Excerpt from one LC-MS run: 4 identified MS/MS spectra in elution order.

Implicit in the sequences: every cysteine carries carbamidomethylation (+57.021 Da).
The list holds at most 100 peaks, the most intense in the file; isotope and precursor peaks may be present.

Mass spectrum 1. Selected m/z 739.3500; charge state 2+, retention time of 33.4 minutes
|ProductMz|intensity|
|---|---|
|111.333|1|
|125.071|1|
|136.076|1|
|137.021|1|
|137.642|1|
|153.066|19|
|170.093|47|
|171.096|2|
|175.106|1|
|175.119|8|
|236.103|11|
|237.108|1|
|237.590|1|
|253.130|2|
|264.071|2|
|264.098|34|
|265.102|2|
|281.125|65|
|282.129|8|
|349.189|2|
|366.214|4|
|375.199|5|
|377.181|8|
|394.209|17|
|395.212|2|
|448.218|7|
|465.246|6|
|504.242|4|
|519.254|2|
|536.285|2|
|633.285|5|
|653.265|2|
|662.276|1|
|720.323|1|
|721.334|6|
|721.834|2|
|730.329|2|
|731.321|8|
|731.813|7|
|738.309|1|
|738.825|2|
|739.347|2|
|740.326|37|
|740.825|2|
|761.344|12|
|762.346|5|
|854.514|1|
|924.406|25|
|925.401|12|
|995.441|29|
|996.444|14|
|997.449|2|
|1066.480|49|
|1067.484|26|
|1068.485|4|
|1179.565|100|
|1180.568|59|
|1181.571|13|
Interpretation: (+42.01)-QQLAAYQEEAER
Certainty: 99%
Fragment assignments: 175.119 y1, 375.199 y3, 504.242 y4, 633.285 y5, 761.344 y6, 924.406 y7, 995.441 y8, 1066.480 y9, 1179.565 y10, 281.125 b2-18, 394.209 b3-18, 465.246 b4-18, 536.285 b5-18, 739.347 precursor^2, 136.076 imm. Y, 282.129 b2-18 iso1, 395.212 b3-18 iso1, 762.346 y6 iso1, 925.401 y7 iso1, 996.444 y8 iso1, 997.449 y8 iso2, 1067.484 y9 iso1, 1068.485 y9 iso2, 1180.568 y10 iso1, 1181.571 y10 iso2

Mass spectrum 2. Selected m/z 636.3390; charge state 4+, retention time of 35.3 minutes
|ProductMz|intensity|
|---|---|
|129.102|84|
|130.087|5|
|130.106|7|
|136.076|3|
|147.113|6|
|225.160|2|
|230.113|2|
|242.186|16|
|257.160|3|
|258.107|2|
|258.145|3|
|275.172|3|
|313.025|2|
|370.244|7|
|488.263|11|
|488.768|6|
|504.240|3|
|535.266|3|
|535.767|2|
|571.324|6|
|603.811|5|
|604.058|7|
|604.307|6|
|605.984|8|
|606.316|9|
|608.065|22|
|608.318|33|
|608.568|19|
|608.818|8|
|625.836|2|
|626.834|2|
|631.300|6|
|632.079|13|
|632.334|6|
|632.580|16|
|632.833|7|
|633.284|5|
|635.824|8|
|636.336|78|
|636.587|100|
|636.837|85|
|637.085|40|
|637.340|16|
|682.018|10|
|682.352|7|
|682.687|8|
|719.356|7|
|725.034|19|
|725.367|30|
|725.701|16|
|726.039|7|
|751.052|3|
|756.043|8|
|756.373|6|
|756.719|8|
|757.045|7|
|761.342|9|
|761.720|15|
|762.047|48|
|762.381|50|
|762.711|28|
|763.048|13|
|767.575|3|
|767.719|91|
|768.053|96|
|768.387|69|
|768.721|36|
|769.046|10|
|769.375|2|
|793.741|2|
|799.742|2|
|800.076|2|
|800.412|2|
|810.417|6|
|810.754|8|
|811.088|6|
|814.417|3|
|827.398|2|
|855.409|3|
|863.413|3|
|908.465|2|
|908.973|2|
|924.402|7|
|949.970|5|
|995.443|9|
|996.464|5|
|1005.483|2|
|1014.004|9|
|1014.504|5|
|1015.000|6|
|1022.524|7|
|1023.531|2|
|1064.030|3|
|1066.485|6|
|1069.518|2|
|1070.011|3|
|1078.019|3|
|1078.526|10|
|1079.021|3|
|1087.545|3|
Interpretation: LKQEIDNARELQEQRDSLTQK
Certainty: 99%
Fragment assignments: 147.113 y1, 275.172 y2, 488.263 y8^2, 908.465 y15^2, 605.984 y15^3, 1022.524 y17^2, 682.018 y17^3, 725.034 y18^3, 767.719 y19^3, 810.417 y20^3, 608.065 y20^4, 242.186 b2, 370.244 b3, 756.719 b19^3, 129.102 y1-18, 130.087 y1-17, 257.160 y2-18, 258.145 y2-17, 1087.545 y9-17, 1014.004 y17-17^2, 1078.526 y18-17^2, 225.160 b2-17, 632.079 precursor-17^4, 636.336 precursor^4, 130.106 y1-18 iso1, 488.768 y8^2 iso1, 606.316 y15^3 iso1, 608.318 y20^4 iso1, 608.568 y20^4 iso2, 608.818 y20^4 iso3, 632.334 precursor-17^4 iso1, 632.580 precursor-17^4 iso2, 632.833 precursor-17^4 iso3, 636.587 precursor^4 iso1, 636.837 precursor^4 iso2, 637.085 precursor^4 iso3, 682.352 y17^3 iso1, 682.687 y17^3 iso2, 725.367 y18^3 iso1, 725.701 y18^3 iso2, 726.039 y18^3 iso3, 768.053 y19^3 iso1, 768.387 y19^3 iso2, 768.721 y19^3 iso3, 810.754 y20^3 iso1, 811.088 y20^3 iso2, 908.973 y15^2 iso1, 1014.504 y17-17^2 iso1, 1015.000 y17-17^2 iso2, 1079.021 y18-17^2 iso1

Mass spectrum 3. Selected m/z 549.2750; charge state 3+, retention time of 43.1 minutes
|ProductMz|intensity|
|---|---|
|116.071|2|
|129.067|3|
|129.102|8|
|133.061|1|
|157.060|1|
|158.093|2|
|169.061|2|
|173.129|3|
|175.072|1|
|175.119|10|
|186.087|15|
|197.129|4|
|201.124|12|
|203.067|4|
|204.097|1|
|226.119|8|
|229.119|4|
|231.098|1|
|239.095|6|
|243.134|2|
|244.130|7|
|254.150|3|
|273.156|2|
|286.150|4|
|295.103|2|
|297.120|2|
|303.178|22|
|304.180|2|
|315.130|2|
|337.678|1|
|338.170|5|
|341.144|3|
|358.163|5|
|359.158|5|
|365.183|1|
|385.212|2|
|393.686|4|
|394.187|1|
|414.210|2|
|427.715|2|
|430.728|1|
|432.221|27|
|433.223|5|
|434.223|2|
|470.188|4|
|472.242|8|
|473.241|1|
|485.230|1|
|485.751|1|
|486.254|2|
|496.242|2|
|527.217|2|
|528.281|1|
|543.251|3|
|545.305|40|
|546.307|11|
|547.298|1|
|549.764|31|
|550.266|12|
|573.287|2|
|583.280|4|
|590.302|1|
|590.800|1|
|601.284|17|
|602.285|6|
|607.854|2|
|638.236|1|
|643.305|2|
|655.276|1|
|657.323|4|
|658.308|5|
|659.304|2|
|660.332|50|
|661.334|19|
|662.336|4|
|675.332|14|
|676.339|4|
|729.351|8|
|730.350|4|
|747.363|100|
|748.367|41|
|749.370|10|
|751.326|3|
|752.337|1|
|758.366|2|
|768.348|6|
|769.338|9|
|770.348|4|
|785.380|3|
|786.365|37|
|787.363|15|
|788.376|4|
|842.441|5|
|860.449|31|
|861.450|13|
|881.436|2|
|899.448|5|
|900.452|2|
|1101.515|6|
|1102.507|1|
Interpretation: N(+0.98)KDLEGQLSDLEQR
Certainty: 99%
Fragment assignments: 175.119 y1, 303.178 y2, 432.221 y3, 545.305 y4, 273.156 y4^2, 660.332 y5, 747.363 y6, 860.449 y7, 430.728 y7^2, 244.130 b2, 359.158 b3, 472.242 b4, 601.284 b5, 658.308 b6, 786.365 b7, 393.686 b7^2, 899.448 b8, 1101.515 b10, 158.093 y1-17, 286.150 y2-17, 414.210 y3-18, 528.281 y4-17, 643.305 y5-17, 729.351 y6-18, 365.183 y6-18^2, 842.441 y7-18, 485.751 y8-18^2, 226.119 b2-18, 341.144 b3-18, 768.348 b7-18, 769.338 b7-17, 881.436 b8-18, 485.230 b9-17^2, 573.287 a5, 758.366 a7, 173.129 internal LS-28, 175.072 internal SD-28, 186.087 internal GQ, 201.124 internal LS, 203.067 internal SD, 229.119 internal DL, 243.134 internal LE, 297.120 internal EGQ-18, 315.130 internal EGQ, 358.163 internal DLE, 486.254 internal KDLE, 304.180 y2 iso1, 394.187 b7^2 iso1, 433.223 y3 iso1, 434.223 y3 iso2, 473.241 b4 iso1, 546.307 y4 iso1, 602.285 b5 iso1, 661.334 y5 iso1, 662.336 y5 iso2, 730.350 y6-18 iso1, 748.367 y6 iso1, 749.370 y6 iso2, 770.348 b7-17 iso1, 787.363 b7 iso1, 861.450 y7 iso1, 900.452 b8 iso1

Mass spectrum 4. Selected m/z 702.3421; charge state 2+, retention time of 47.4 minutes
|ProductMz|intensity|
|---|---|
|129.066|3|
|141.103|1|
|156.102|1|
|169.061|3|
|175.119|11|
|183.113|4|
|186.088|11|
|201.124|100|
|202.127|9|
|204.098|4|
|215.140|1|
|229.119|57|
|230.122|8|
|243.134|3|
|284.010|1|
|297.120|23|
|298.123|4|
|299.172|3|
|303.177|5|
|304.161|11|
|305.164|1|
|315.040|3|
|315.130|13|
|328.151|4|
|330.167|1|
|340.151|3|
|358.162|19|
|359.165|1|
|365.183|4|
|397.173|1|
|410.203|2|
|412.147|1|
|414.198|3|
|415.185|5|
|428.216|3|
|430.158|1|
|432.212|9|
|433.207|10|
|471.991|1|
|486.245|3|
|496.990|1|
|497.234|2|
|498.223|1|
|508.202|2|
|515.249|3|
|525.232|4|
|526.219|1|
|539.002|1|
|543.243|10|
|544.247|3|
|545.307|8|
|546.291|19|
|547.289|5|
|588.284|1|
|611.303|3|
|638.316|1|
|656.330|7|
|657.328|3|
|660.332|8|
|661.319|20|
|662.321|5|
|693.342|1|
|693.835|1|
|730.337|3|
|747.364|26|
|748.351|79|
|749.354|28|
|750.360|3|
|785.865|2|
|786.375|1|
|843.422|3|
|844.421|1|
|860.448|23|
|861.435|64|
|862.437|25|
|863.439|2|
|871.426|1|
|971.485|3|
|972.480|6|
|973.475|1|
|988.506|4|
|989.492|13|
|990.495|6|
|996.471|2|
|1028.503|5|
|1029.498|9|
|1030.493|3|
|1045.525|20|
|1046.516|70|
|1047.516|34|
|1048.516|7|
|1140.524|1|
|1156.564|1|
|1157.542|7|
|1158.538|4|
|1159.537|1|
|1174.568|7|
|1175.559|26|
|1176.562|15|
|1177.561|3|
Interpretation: DLEGQLSDLEQ(+0.98)R
Certainty: 90%
Fragment assignments: 175.119 y1, 304.161 y2, 433.207 y3, 546.291 y4, 661.319 y5, 748.351 y6, 861.435 y7, 989.492 y8, 1046.516 y9, 1175.559 y10, 588.284 y10^2, 229.119 b2, 358.162 b3, 415.185 b4, 543.243 b5, 656.330 b6, 971.485 b9, 730.337 y6-18, 843.422 y7-18, 972.480 y8-17, 486.245 y8-18^2, 1028.503 y9-18, 1029.498 y9-17, 515.249 y9-17^2, 1157.542 y10-18, 340.151 b3-18, 397.173 b4-18, 525.232 b5-18, 526.219 b5-17, 638.316 b6-18, 201.124 a2, 330.167 a3, 693.342 precursor-18^2, 693.835 precursor-17^2, 186.088 internal GQ, 215.140 internal LE-28, 243.134 internal LE, 297.120 internal EGQ-18, 299.172 internal GQL, 315.130 internal EGQ, 428.216 internal LEGQ, 202.127 a2 iso1, 230.122 b2 iso1, 298.123 internal EGQ-18 iso1, 305.164 y2 iso1, 359.165 b3 iso1, 544.247 b5 iso1, 547.289 y4 iso1, 657.328 b6 iso1, 662.321 y5 iso1, 749.354 y6 iso1, 750.360 y6 iso2, 844.421 y7-18 iso1, 862.437 y7 iso1, 863.439 y7 iso2, 973.475 y8-17 iso1, 990.495 y8 iso1, 1030.493 y9-17 iso1, 1047.516 y9 iso1, 1048.516 y9 iso2, 1158.538 y10-18 iso1, 1159.537 y10-18 iso2, 1176.562 y10 iso1, 1177.561 y10 iso2

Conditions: Taxon: Homo sapiens. Peptides were produced with trypsin as the protease. Method used for fragmentation: HCD.